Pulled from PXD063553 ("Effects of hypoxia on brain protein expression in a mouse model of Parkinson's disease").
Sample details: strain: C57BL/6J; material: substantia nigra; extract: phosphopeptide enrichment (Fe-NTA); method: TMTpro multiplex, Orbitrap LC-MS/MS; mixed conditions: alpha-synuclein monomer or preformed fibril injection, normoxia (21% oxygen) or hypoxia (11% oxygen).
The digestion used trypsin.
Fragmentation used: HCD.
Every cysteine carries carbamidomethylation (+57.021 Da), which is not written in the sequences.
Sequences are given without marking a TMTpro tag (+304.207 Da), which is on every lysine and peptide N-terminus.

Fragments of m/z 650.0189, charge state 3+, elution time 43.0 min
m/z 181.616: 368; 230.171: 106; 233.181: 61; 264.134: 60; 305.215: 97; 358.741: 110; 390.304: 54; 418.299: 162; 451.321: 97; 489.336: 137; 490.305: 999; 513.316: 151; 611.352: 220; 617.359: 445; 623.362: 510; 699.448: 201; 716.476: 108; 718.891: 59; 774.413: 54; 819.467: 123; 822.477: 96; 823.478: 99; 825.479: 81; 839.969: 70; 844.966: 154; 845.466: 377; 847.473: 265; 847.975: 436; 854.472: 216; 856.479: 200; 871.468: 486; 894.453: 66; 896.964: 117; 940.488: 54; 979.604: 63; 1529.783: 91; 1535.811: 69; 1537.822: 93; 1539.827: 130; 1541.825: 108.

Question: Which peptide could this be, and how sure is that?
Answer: LAARPPS[+79.9663]PYCK, high

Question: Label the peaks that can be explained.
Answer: 305.215 (whole tag), 358.741 (b4++), 390.304 (a1), 418.299 (b1), 451.321 (y1), 489.336 (b2), 490.305 (b7-H3PO4++), 611.352 (y2), 617.359 (p-H3PO4+++), 699.448 (b4-NH3), 716.476 (b4), 774.413 (y3), 871.468 (y4), 940.488 (y5-H3PO4), 979.604 (b7-H3PO4)

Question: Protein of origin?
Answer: Fibrosin-like 1 (Fbrsl1, E9Q9T0), residues 815 to 825 (shared; other genes: 1).

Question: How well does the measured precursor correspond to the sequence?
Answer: The expected m/z is 650.0172, making the error +2.6 ppm.

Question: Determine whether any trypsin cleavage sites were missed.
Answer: Missed cleavages: none.

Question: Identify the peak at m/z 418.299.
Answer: You are looking at b1 at m/z 418.299, which corresponds to the first residue (L), charge 1+.